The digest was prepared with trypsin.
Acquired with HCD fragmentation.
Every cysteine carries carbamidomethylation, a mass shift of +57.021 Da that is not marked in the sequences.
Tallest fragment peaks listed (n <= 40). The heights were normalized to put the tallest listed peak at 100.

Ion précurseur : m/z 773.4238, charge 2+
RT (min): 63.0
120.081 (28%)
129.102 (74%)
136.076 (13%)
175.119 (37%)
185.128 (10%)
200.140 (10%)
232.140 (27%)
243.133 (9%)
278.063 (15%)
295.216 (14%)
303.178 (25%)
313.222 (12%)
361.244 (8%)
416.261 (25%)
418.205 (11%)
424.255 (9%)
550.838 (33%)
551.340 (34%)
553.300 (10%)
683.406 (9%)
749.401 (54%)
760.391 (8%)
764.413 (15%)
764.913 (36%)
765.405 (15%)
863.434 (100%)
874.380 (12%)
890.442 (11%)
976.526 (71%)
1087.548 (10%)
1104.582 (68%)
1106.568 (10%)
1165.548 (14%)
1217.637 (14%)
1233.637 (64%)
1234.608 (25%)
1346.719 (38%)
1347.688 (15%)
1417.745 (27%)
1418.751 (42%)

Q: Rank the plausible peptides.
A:
#1 KALEQLNGFELAGR [near certain, 99%]

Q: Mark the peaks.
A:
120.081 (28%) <Imm-F>
129.102 (74%) <unassigned>
136.076 (13%) <unassigned>
175.119 (37%) <y1>
185.128 (10%) <internal-AL>
200.140 (10%) <b2>
232.140 (27%) <y2>
243.133 (9%) <internal-LE>
278.063 (15%) <unassigned>
295.216 (14%) <b3-H2O>
303.178 (25%) <y3>
313.222 (12%) <b3>
361.244 (8%) <unassigned>
416.261 (25%) <y4>
418.205 (11%) <unassigned>
424.255 (9%) <b4-H2O>
550.838 (33%) <unassigned>
551.340 (34%) <unassigned>
553.300 (10%) <b5-NH3>
683.406 (9%) <b6>
749.401 (54%) <y7>
760.391 (8%) <unassigned>
764.413 (15%) <prec-H2O 2+>
764.913 (36%) <prec-NH3 2+>
765.405 (15%) <unassigned>
863.434 (100%) <y8>
874.380 (12%) <unassigned>
890.442 (11%) <unassigned>
976.526 (71%) <y9>
1087.548 (10%) <y10-NH3>
1104.582 (68%) <y10>
1106.568 (10%) <unassigned>
1165.548 (14%) <unassigned>
1217.637 (14%) <unassigned>
1233.637 (64%) <y11>
1234.608 (25%) <unassigned>
1346.719 (38%) <y12>
1347.688 (15%) <unassigned>
1417.745 (27%) <y13>
1418.751 (42%) <y13 isotope>

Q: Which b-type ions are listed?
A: b2, b3 and b6.

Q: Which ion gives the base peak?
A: The ion y8 accounts for m/z 863.434: the last 8 residues (NGFELAGR), charge 1+.

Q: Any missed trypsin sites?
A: Number missed: 1, directly after K1.